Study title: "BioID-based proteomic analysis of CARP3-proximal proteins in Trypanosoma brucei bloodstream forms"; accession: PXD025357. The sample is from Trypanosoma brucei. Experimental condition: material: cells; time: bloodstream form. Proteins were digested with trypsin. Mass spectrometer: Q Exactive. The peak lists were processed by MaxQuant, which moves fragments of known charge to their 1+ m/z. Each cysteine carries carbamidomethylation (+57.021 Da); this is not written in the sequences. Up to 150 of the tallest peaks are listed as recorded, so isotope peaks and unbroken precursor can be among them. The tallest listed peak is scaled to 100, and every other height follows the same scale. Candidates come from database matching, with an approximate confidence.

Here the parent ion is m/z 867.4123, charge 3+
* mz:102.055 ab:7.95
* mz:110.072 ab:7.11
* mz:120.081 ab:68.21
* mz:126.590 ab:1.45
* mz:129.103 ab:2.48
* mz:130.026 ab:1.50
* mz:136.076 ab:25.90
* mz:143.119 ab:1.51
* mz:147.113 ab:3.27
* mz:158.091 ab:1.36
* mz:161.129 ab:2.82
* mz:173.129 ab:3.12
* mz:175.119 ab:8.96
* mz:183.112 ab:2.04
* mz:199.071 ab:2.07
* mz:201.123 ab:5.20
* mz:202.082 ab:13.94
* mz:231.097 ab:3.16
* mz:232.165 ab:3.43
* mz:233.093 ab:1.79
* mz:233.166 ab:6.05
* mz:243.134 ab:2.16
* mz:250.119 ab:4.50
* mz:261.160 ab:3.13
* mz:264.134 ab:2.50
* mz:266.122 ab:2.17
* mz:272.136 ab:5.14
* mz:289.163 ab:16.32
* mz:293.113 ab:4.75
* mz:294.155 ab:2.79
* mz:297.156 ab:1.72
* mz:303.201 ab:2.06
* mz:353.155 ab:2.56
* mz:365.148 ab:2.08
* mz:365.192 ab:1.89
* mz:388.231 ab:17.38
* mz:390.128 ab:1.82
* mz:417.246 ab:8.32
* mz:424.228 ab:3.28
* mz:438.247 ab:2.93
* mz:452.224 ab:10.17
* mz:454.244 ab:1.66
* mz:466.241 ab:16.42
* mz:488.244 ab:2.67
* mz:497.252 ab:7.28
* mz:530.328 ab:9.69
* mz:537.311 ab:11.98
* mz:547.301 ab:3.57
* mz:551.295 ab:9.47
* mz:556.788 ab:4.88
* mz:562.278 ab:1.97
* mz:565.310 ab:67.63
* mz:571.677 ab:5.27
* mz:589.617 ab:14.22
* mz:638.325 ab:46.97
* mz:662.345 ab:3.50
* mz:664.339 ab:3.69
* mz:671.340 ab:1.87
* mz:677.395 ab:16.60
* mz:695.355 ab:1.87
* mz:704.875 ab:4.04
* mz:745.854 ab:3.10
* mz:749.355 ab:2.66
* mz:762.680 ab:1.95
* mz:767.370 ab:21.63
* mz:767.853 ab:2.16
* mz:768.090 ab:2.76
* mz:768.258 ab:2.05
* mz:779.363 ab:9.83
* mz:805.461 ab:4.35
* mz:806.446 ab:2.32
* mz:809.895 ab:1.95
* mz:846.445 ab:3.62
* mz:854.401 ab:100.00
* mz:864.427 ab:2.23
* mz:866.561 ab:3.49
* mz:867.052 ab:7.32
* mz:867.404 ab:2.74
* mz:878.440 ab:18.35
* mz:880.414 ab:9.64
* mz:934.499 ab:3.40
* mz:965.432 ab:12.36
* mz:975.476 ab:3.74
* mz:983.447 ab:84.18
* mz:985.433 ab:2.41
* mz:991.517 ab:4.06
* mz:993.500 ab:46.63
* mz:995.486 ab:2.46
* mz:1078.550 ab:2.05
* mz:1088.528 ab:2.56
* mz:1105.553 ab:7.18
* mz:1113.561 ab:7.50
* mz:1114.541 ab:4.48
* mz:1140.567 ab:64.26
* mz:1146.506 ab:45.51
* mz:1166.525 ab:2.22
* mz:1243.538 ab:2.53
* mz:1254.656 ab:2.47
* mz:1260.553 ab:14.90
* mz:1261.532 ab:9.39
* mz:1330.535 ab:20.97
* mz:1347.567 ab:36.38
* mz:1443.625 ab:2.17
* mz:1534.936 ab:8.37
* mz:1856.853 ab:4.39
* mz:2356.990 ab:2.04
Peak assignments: y1+ +R = 175.119, y2+ +N = 289.163, y3+ +V = 388.231, y4+ +Y = 551.295, y5+ +S = 638.325, y6+ +E = 767.370, y7+ +S = 854.401, y8+ +E = 983.447, y9+ +Y = 1146.506, y10+ +N = 1260.553, b2+ +LS = 201.123, b5+ +AGH = 466.241, b6+ +V = 565.310, b10+ = 993.500, b10++ = 497.252, b11+ +F = 1140.567, y1-NH3+ = 158.091, y2-NH3+ = 272.136, y6-H2O+ = 749.355, y8-H2O+ = 965.432, y12-NH3+ = 1443.625, b2-H2O+ = 183.112, b6-H2O+ = 547.301, b9-H2O+ = 846.445, b10-H2O++ = 488.244, a2+ = 173.129, a5+ = 438.247, a6+ = 537.311, SN internal = 202.082, TE internal = 231.097, FL-CO internal = 233.166, FL internal = 261.160, AGH internal = 266.122, YE internal = 293.113, GHV internal = 294.155, SAGH internal = 353.155, SNY internal = 365.148, AGHV internal = 365.192, immonium E = 102.055, immonium H = 110.072, immonium F = 120.081, immonium Y = 136.076
Candidate peptides:
1. LSAGHVPTTEFLSNYESESYVNR 99%
Molecular formula: C114H170N30O40 | Precursor mass error: -1.5 ppm | Matched intensity: 70% | Bond coverage: 15 of 22 | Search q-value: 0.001 | Measured neutral mass: 2599.215 Da | Order not shown by the fragments: L1-S2, A3-H5, P7-E10, L12-S13